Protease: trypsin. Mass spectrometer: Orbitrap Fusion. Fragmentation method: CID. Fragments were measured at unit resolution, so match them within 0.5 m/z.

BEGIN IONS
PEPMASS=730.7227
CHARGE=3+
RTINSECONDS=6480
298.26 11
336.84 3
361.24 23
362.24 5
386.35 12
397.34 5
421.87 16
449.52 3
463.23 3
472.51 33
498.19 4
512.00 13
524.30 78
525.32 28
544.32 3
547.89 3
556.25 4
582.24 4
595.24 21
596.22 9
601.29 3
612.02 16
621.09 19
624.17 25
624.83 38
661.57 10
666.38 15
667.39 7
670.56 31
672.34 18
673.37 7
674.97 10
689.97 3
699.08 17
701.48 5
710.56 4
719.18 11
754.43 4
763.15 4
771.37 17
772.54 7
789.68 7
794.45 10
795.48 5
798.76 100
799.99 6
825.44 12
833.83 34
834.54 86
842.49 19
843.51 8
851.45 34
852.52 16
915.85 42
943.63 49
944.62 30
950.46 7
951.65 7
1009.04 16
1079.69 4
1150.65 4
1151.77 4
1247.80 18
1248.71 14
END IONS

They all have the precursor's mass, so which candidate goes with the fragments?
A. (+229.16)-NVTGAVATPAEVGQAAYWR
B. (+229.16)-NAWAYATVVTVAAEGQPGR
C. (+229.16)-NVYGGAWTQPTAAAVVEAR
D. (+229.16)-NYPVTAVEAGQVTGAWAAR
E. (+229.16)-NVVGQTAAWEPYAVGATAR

A = (+229.16)-NVTGAVATPAEVGQAAYWR.

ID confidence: near certain
Peak identities: y4++ 298.26, y2 361.24, y2 isotope 362.24, b6++ 386.35, b7++ 421.87, b8++ 472.51, b9-H2O++ 512.00, y3 524.30, y3 isotope 525.32, b3 544.32, y4 595.24, y4 isotope 596.22, b4 601.29, b11-H2O++ 612.02, b11++ 621.09, y11++ 624.17, b12-H2O++ 661.57, y5 666.38, y5 isotope 667.39, b12++ 670.56, b5 672.34, b5 isotope 673.37, y12++ 674.97, b13-H2O++ 689.97, b13++ 699.08, y13-H2O++ 701.48, y13++ 710.56, b14++ 763.15, b6 771.37, b6 isotope 772.54, b15-H2O++ 789.68, y6 794.45, b15++ 798.76, b16++ 833.83, b7 842.49, b7 isotope 843.51, y7 851.45, y7 isotope 852.52, b17++ 915.85, b8 943.63, b8 isotope 944.62, y8 950.46, y9 1079.69, y10 1150.65, y10 isotope 1151.77, y11 1247.80, y11 isotope 1248.71